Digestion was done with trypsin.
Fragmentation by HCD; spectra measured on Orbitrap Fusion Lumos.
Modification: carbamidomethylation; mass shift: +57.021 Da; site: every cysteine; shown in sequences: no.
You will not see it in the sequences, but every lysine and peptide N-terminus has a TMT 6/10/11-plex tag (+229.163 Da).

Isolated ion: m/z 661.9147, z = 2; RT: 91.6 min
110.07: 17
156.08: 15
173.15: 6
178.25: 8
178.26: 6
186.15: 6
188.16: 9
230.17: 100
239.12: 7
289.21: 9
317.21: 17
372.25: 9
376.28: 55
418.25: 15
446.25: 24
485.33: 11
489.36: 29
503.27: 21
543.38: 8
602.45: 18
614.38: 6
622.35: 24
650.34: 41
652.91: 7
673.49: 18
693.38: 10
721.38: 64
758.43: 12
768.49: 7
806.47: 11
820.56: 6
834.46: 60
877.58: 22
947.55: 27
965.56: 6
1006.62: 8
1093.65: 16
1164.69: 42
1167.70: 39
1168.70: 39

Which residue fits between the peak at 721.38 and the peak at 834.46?
The gap comes to 113.08. The residue that fits is leucine or isoleucine (L/I), residue mass 113.08.

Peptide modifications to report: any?
None to report.

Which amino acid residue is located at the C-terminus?
The residue is lysine (K).

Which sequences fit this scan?
SEGFALIK - 99%

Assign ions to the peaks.
376.28 (y1), 489.36 (y2), 602.45 (y3), 673.49 (y4), 820.56 (y5), 877.58 (y6), 1006.62 (y7), 317.21 (b1), 446.25 (b2), 503.27 (b3), 650.34 (b4), 721.38 (b5), 834.46 (b6), 947.55 (b7), 289.21 (a1), 418.25 (a2), 622.35 (a4), 693.38 (a5), 806.47 (a6), 652.91 (precursor-H2O 2+), 230.17 (intact tag)

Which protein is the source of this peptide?
GTP cyclohydrolase 1 (folE, B8FYT0), residues 177 to 184.

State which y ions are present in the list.
y1, y2, y3, y4, y5, y6 and y7.

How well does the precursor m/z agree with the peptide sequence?
Error in ppm: +10.4 (calculated m/z 661.9078).

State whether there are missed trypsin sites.
Zero missed sites.